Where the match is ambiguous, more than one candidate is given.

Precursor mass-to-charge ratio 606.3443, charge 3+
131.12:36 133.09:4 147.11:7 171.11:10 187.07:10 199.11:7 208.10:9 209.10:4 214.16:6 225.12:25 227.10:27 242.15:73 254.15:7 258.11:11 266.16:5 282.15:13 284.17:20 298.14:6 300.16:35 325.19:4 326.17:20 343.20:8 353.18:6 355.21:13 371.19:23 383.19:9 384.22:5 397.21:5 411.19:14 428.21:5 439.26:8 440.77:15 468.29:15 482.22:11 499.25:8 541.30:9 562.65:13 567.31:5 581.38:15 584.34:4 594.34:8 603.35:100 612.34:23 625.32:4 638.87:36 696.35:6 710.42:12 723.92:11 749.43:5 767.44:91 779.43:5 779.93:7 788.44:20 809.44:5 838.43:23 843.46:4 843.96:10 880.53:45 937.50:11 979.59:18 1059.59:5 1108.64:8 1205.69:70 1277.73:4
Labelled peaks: 147.11 y1, 284.17 y2, 355.21 y3, 468.29 y4, 581.38 y5, 710.42 y6, 767.44 y7, 384.22 y7(2+), 880.53 y8, 440.77 y8(2+), 979.59 y9, 1108.64 y10, 1205.69 y11, 603.35 y11(2+), 638.87 y12(2+), 723.92 y14(2+), 788.44 y15(2+), 242.15 b2, 371.19 b3, 428.21 b4, 541.30 b5, 612.34 b6, 838.43 b8, 937.50 b9, 266.16 y2-H2O, 749.43 y7-H2O, 779.43 y15-H2O(2+), 779.93 y15-NH3(2+), 843.46 y16-H2O(2+), 843.96 y16-NH3(2+), 225.12 b2-NH3, 353.18 b3-H2O, 411.19 b4-NH3, 214.16 a2, 343.20 a3, 584.34 a6, 171.11 internal-GL, 187.07 internal-EG, 199.11 internal-PE-CO, 209.10 internal-AH, 227.10 internal-PE, 258.11 internal-QE, 282.15 internal-EGL-H2O, 298.14 internal-APE, 300.16 internal-EGL, 326.17 internal-PEV, 397.21 internal-APEV, 439.26 internal-PEVL, 625.32 internal-PEVLGE
Plausible peptides:
- IQEGLAPEVLGEILAHK - high
Modifications: none | Chemical formula: C82H137N21O25 | Monoisotopic mass: 1816.0094 Da | Intensity explained: 87% | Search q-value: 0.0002 | From protein: Uncharacterized protein (WBGene00098367, A0A2A6C6W1) | Residues: 1444-1460 | Observed mass: 1816.011 Da

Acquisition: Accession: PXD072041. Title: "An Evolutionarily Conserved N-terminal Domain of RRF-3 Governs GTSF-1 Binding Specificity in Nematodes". The study covers Caenorhabditis briggsae and Pristionchus pacificus. The proteins were cleaved with trypsin. Setup: Q Exactive Plus, HCD.